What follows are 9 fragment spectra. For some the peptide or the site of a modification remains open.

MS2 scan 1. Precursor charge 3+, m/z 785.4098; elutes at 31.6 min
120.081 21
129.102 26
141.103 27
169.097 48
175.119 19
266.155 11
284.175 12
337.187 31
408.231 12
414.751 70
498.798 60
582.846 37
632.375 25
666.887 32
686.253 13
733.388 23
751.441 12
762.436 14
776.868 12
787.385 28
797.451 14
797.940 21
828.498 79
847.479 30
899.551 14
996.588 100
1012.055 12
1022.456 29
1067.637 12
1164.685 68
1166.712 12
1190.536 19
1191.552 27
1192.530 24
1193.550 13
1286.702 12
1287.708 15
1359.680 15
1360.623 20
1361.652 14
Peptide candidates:
  FGQDDVVAPAPAPAPAPVVETKR plus a sodium ion in place of a proton (+21.982 Da), site not determined: 0.40
Peaks accounted for:
175.119,y1
632.375,y5
828.498,y7
414.751,y7 2+
996.588,y9
498.798,y9 2+
1067.637,y10
1164.685,y11
582.846,y11 2+
666.887,y13 2+
1022.456,b10
1190.536,b12
141.103,int AP-CO
169.097,int AP
337.187,int APAP
120.081,imm. F

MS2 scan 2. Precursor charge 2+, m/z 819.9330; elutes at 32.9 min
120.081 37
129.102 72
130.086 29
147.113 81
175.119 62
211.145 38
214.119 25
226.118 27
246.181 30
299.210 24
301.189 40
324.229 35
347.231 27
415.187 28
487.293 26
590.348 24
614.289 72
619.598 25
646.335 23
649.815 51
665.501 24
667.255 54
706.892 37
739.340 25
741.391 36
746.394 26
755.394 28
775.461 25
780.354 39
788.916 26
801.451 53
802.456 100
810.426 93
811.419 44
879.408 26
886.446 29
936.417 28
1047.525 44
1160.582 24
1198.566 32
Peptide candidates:
  VGEEVEIVGIKDTVK plus an aluminium ion in place of three protons (+23.958 Da), site not determined: 0.90
Peaks accounted for:
147.113,y1
246.181,y2
347.231,y3
590.348,y5
415.187,b4
667.255,b6
879.408,b8
936.417,b9
130.086,y1-NH3
1160.582,b11-NH3
129.102,a2
811.419,p-NH3 2+
299.210,int GIK

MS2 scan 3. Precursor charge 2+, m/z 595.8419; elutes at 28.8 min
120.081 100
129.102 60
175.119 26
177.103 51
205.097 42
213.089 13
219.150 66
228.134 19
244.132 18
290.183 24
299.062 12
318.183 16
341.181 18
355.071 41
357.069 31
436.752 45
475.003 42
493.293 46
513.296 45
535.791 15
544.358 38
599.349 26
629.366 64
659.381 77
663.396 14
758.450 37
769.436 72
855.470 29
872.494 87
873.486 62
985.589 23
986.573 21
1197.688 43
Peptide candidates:
  GFINVDKQLR picked at isotope +1: 0.99
Peaks accounted for:
175.119,y1
544.358,y4
659.381,y5
758.450,y6
872.494,y7
436.752,y7 2+
985.589,y8
493.293,y8 2+
205.097,b2
318.183,b3
855.470,y7-NH3
177.103,a2
290.183,a3
228.134,int IN
244.132,int DK
120.081,imm. F

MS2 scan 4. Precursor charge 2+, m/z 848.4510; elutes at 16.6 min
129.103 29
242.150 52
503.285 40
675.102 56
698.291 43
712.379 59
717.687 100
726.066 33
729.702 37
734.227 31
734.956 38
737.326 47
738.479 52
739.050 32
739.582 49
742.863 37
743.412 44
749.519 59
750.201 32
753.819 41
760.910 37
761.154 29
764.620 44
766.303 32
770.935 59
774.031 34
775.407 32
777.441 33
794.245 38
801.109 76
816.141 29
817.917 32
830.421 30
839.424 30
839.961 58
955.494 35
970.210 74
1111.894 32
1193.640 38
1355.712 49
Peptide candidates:
  AAVVTK(cam)NHTVDIQDK: 0.35
Peaks accounted for:
503.285,y4
955.494,y8
1355.712,y11
242.150,b3
1193.640,b11
775.407,b14 2+
129.103,y1-H2O
839.961,p-NH3 2+

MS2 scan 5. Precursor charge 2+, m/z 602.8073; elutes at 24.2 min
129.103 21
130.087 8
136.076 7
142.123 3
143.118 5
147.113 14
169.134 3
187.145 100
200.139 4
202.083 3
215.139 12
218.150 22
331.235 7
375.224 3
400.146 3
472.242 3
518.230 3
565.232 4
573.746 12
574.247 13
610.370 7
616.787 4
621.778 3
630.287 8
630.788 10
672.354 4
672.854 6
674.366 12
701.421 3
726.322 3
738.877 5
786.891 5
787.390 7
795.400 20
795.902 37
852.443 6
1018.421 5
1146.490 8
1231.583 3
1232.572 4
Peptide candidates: no peptide assigned

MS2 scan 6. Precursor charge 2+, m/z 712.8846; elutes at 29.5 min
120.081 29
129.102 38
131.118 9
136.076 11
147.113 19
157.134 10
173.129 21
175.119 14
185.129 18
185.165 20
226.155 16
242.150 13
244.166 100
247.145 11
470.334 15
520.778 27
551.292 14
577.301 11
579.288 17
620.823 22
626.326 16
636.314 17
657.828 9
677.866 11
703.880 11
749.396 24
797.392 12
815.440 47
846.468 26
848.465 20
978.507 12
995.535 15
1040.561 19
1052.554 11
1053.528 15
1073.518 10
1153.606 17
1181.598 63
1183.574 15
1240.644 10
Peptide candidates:
  ALAEH(cam)GIVFGEPK: 0.75
Peaks accounted for:
147.113,y1
244.166,y2
577.301,y5
846.468,y8
1040.561,y9
520.778,y9 2+
1240.644,y11
620.823,y11 2+
185.129,b2
579.288,b5
636.314,b6
749.396,b7
848.465,b8
995.535,b9
1052.554,b10
1181.598,b11
129.102,y1-H2O
226.155,y2-H2O
157.134,a2
551.292,a5
1153.606,a11
703.880,p-H2O 2+
247.145,int VF
120.081,imm. F

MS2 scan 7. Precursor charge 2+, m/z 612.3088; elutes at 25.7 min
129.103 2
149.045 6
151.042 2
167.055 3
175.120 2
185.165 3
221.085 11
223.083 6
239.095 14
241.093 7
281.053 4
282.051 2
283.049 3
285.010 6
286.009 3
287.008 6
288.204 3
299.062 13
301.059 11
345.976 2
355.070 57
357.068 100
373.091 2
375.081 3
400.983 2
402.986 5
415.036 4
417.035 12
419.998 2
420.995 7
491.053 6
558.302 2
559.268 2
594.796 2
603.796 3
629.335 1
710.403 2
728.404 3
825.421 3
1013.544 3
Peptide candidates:
  NGNIDLH(cam)DLR: 0.30
  NGNIDLHD(cam)LR: 0.05
The fragments leave the site open.
Peaks accounted for (best match):
175.120,y1
288.204,y2
710.403,y5
825.421,y6
603.796,p-NH3 2+

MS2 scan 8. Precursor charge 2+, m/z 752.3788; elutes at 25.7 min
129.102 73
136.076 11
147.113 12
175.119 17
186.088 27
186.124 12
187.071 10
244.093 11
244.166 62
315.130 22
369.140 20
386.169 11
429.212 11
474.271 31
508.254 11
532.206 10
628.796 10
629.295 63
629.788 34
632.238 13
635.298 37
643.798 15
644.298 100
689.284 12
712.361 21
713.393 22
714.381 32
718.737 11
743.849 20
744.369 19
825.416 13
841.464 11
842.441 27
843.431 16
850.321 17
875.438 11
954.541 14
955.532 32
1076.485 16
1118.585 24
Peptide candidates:
  ANEAYLQGQLGN(deam)PK: 0.50
  ANEAYLQGQ(deam)LGNPK: 0.45
The fragments leave the site open.
Peaks accounted for (best match):
147.113,y1
244.166,y2
714.381,y7
842.441,y8
955.532,y9
1118.585,y10
186.088,b2
315.130,b3
386.169,b4
129.102,y1-H2O
825.416,y8-NH3
369.140,b4-NH3
532.206,b5-NH3
644.298,b6-H2O
244.093,int NE
136.076,imm. Y

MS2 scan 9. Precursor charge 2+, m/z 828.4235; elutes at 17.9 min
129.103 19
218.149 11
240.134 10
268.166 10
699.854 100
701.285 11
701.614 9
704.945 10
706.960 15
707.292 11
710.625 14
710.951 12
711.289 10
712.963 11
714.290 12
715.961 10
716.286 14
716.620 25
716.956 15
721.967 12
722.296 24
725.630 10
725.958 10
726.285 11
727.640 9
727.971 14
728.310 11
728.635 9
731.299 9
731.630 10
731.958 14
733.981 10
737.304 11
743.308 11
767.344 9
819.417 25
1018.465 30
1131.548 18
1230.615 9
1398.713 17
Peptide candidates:
  EKPAVLGH(cam)DEAAYAK: 0.25
  EKPAVLGHDE(cam)AAYAK: 0.05
The fragments leave the site open.
Peaks accounted for (best match):
218.149,y2
767.344,y7
1018.465,y9
1131.548,y10
1230.615,y11
1398.713,y13
699.854,y13 2+
129.103,y1-H2O
240.134,b2-H2O
819.417,p-H2O 2+
268.166,int PAV

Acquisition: For digestion, trypsin was used. Note that the data were acquired on LTQ Orbitrap Elite with HCD fragmentation.